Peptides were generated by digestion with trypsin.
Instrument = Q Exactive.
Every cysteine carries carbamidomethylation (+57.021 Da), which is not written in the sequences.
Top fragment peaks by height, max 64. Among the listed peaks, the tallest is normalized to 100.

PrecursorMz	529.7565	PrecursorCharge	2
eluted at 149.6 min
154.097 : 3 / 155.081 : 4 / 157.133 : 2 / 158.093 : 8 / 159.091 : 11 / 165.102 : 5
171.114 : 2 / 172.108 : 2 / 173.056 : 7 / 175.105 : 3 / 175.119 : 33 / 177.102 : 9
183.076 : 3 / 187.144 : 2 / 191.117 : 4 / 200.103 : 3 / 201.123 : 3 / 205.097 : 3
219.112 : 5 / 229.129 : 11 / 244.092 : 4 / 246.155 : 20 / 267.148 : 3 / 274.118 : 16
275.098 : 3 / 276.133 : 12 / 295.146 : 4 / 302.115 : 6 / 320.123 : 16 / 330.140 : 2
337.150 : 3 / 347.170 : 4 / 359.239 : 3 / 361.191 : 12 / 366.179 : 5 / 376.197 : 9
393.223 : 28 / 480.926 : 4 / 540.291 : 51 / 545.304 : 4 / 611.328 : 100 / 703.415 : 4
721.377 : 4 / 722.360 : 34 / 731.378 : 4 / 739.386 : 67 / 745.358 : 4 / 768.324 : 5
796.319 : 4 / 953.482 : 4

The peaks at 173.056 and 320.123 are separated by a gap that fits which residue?
They sit 147.067 apart, and that matches phenylalanine (F) (residue mass 147.068).

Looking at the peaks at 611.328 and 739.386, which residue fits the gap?
The residue matching the gap of 128.058 is glutamine (Q), residue mass 128.059.

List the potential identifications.
DGFQAFFAR
Probability: 99%
Other possibilities: none close

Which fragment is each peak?
158.093 [y1-NH3]; 172.108 [internal QA-CO]; 173.056 [b2]; 175.119 [y1]; 177.102 [internal GF-CO]; 191.117 [internal AF-CO]; 200.103 [internal QA]; 205.097 [internal GF]; 219.112 [internal AF]; 229.129 [y2-NH3]; 246.155 [y2]; 267.148 [internal FF-CO]; 276.133 [internal FQ]; 295.146 [internal FF]; 302.115 [b3-H2O]; 320.123 [b3]; 347.170 [internal FQA]; 366.179 [internal AFF]; 376.197 [y3-NH3]; 393.223 [y3]; 540.291 [y4]; 611.328 [y5]; 722.360 [y6-NH3]; 739.386 [y6]